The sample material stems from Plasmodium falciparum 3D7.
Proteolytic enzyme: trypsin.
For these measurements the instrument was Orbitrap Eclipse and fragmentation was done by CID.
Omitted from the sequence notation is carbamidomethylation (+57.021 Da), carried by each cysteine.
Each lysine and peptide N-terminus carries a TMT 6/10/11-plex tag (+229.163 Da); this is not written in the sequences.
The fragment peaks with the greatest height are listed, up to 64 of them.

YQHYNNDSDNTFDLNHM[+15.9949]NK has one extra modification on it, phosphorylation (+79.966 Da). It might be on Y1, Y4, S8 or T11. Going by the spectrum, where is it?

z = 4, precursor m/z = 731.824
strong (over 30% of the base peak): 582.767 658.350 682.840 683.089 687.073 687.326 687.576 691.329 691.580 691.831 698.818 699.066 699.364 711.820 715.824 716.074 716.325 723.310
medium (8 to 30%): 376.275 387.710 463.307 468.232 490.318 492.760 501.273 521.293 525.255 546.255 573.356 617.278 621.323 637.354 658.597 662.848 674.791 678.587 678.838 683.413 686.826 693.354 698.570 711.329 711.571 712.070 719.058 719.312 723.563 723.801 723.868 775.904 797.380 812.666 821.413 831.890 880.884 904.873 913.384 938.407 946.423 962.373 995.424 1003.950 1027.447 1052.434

The modification lies on S8, hence YQHYNNDS[+79.9663]DNTFDLNHM[+15.9949]NK. A modification at S8 accounts for y(9)++ at 682.840 and y(11)++ at 797.380, whereas one at T11 does not. ion(s): b(5)++ at 468.232, b(7)++ at 582.767 and y(12)++ at 880.884 | fits: S8 | does not fit: Y4. A fit to b(5)++ at 468.232, b(7)++ at 582.767 and b(3)+ at 658.350 is obtained with S8 and not with Y1.

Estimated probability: 0.99
Annotated peaks: y(1)+ (376.275), y(2)+ (490.318), y(3)+ (637.354), y(4)++ (387.710), y(6)++ (501.273), y(9)++ (682.840), y(11)++ (797.380), y(12)++ (880.884), y(15)++ (1052.434), b(2)+ (521.293), b(3)+ (658.350), b(4)+ (821.413), b(5)++ (468.232), b(6)++ (525.255), b(7)++ (582.767), b(13)++ (962.373), y(3)-CH4SO+ (573.356), y(6)-NH3++ (492.760), y(12)-H3PO4++ (831.890), y(14)-H3PO4++ (946.423), b(8)-H3PO4++ (617.278), b(9)-H3PO4++ (674.791), b(13)-H3PO4++ (913.384), parent-CH4SO++++ (715.824), parent-CH4SO++++ isotope (716.074), parent-CH4SO++++ 2nd isotope (716.325)